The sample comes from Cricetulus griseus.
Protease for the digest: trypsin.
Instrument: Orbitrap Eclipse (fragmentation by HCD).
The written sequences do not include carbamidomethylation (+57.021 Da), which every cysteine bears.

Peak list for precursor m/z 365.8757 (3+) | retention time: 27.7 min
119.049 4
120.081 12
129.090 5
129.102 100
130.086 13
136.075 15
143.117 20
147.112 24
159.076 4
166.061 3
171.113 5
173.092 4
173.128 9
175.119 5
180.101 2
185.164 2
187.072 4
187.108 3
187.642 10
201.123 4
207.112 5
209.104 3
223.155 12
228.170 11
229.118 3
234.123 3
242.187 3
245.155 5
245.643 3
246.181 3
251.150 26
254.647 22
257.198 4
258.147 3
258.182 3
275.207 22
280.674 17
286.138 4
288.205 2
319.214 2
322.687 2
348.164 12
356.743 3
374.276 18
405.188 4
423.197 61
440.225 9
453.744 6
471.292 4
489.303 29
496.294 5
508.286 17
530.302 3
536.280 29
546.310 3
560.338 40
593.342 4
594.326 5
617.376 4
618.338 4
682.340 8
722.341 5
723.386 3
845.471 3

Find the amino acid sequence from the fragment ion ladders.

With m/z 365.8757 and charge 3+, the precursor has a neutral mass of 1094.605 Da.

y series | from C-terminus | start H2O + H+ (19.018):
y1 147.112: +128.094 = K
y2 275.207: +128.095 = K
y3 374.276: +99.069 = V
y4 489.303: +115.027 = D
y5 560.338: +71.035 = A
y 845.471: +285.133 = tentatively E + R, or V + W, order unknown
Gap between the last y ion and the whole peptide (MH+): 250.14 = tentatively H + L/I, order unknown

Starting from a proton (1.007), the b series reads from the N-terminus:
b2 251.150: +250.143 = tentatively H + L/I, order unknown
b4 423.197: +172.047 = tentatively D + G, order unknown
b5 536.280: +113.083 = L/I
b 722.341: +186.061 = tentatively W, or A + D, or E + G, order unknown
Step from the final b ion to the whole peptide (MH+ - H2O): 355.26 = a gap, not read here

Together the steps give [250.143][172.047]LADVKK, with each open stretch written as its mass. Each L may be isoleucine.

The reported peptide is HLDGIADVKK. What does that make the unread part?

HL accounts for the 250.143 gap (calc. 250.143).
DG accounts for the 172.047 gap (calc. 172.048).
Total: 1094.608 Da calculated, 1094.605 Da from the precursor.

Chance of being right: 99%
Ion assignments:
147.112	y1
275.207	y2
374.276	y3
187.642	y3++
489.303	y4
245.155	y4++
560.338	y5
280.674	y5++
845.471	y8
251.150	b2
423.197	b4
536.280	b5
722.341	b7
129.102	y1-H2O
130.086	y1-NH3
257.198	y2-H2O
258.182	y2-NH3
471.292	y4-H2O
348.164	b3-H2O
405.188	b4-H2O
223.155	a2
508.286	a5
143.117	internal-GI-CO
159.076	internal-AD-CO
171.113	internal-GI
187.072	internal-AD
201.123	internal-LD-CO
228.170	internal-VK
229.118	internal-LD
286.138	internal-LDG